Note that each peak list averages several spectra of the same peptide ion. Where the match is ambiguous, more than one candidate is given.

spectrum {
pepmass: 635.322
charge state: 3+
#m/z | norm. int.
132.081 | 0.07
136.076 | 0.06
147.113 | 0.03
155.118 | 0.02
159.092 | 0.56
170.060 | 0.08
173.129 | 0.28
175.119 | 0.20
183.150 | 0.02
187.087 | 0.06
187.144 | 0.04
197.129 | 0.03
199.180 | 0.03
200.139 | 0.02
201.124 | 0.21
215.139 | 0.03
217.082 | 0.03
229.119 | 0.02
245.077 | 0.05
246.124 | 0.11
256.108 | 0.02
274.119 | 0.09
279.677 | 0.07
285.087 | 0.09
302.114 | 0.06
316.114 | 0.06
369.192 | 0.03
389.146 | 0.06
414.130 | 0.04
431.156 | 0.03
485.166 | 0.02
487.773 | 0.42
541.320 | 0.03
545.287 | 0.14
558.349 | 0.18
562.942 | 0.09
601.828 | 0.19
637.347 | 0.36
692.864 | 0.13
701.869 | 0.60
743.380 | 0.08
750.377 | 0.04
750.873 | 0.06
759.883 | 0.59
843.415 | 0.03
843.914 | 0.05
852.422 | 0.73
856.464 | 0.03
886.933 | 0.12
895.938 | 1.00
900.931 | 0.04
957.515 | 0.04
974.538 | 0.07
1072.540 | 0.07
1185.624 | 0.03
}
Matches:
1. ISWDEALDTISDNLRR - 99%
Modifications: none
Intensity explained: 83%
Taxon: Escherichia coli
Order taken from the database: W3-D4, T9-D12, N13-R15
Assigned peaks:
ion	m/z
y15^2	895.94
y14^2	852.42
y12^2	701.87
imm(W)	159.09
y8^2	487.77
y11^2	637.35
a2	173.13
b2	201.12
y1	175.12
y10^2	601.83
y4	558.35
y9^2	545.29
y12-18^2	692.86
y15-18^2	886.93
int. SW-28	246.12
int. SW	274.12
y6-17	743.38
y4^2	279.68
y8	974.54
y9-17	1072.54
int. DEA	316.11
int. SWD	389.15
y13-17^2	750.87
int. WD	302.11
y14-17^2	843.91
int. DE	245.08
int. TI-28	187.14
y13-18^2	750.38
y8-17	957.52
int. TI	215.14
b3-18	369.19
y14-18^2	843.42
int. DT	217.08
y10-17	1185.62
y7-17	856.46
y4-17	541.32
int. TI-18	197.13
int. WDE	431.16
int. LD	229.12
int. SW-18	256.11

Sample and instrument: The specimen is from Escherichia coli. MS2 fragmentation method: HCD.